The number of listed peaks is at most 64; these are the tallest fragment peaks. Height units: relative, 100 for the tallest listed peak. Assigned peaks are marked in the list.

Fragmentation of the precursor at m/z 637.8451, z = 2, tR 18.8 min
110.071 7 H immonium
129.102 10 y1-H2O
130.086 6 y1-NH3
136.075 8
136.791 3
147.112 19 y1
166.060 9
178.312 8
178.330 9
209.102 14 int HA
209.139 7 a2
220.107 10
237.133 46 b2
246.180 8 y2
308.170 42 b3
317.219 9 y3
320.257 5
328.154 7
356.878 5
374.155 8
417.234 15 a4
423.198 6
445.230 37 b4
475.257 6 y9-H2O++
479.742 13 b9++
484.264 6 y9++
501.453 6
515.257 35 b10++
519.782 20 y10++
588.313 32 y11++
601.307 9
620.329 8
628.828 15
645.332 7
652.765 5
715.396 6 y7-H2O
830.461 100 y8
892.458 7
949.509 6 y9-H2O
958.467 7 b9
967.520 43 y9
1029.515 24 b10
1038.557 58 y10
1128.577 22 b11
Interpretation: VHAHPTVSEAVK
Certainty: very strong, 99%
Alternatives: none in contention
Mods: none
Molecular formula: C56H91N17O17
Intensity explained: 81%
Bond coverage: 7 of 11
Observed mass: 1273.676 Da
Cleavage: one end was not made by the enzyme

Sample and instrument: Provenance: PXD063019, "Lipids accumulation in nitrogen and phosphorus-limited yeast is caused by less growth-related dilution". Organisms in this study: Yarrowia lipolytica and Rhodotorula toruloides. Conditions of this sample: strain: IFO0880; material: cells; method: label-free data-dependent acquisition, Orbitrap Fusion Lumos. The sample was digested using trypsin. Which fragmentation method? HCD.